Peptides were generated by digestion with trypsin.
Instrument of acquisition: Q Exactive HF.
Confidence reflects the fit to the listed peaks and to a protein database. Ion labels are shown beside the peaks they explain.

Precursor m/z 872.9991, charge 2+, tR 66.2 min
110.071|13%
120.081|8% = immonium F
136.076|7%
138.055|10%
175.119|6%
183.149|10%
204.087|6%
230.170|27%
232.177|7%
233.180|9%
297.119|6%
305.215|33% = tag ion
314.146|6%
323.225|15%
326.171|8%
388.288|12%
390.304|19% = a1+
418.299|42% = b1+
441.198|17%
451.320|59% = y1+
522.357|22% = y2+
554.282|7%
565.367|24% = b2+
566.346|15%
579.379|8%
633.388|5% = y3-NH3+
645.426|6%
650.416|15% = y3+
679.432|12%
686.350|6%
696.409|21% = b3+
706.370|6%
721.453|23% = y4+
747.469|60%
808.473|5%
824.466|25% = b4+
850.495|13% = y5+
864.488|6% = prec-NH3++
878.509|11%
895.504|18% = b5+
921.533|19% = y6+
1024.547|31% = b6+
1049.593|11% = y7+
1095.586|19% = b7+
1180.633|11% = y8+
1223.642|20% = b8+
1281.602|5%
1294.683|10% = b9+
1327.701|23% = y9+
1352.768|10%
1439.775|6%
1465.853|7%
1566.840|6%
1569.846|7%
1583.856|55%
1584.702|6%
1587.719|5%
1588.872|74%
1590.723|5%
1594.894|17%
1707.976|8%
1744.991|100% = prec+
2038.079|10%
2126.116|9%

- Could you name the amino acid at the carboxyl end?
  Lysine, K.

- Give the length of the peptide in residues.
  It has 10 residues.

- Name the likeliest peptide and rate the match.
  {"[+304.2071]-IFMQAEAQAK[+304.2071]": "99%"}

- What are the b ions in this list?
  b1, b2, b3, b4, b5, b6, b7, b8 and b9.

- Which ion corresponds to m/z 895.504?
  The identity of the m/z 895.504 peak is b5+: the first 5 residues (IFMQA), charge 1+.

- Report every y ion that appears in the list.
  y1, y2, y3, y4, y5, y6, y7, y8 and y9.